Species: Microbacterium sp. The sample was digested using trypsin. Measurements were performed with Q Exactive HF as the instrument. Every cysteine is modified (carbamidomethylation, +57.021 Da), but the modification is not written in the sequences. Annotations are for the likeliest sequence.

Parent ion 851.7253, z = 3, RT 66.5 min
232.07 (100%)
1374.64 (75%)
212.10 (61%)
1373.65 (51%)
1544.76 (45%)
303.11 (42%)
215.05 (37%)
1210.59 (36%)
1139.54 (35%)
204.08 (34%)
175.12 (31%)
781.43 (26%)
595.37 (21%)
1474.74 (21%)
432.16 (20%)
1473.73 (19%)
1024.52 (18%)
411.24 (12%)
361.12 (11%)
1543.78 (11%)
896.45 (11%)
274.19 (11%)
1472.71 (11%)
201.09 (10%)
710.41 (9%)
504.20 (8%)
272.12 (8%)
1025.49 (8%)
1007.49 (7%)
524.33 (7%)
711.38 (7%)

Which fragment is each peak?
y1 +R at 175.12, y2 +V at 274.19, y3 +H at 411.24, y4 +L at 524.33, y5 +A at 595.37, y7 +AD at 781.43, y8 +D at 896.45, y9 +Q at 1024.52, y10 +D at 1139.54, y11 +A at 1210.59, y12 +Y at 1373.65, y13 +V at 1472.71, b2 +AC at 232.07, b3 +A at 303.11, b4 +E at 432.16, y9-NH3 at 1007.49, a2 at 204.08, int. AE at 201.09, int. AEA at 272.12, int. CAE at 361.12, y12 13C at 1374.64

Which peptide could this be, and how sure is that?
ACAEAGYTSVAVYADQDADALHVR [99%]

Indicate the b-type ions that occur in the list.
b2, b3 and b4.

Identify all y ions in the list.
y1, y2, y3, y4, y5, y7, y8, y9, y10, y11, y12 and y13.

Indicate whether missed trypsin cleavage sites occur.
No.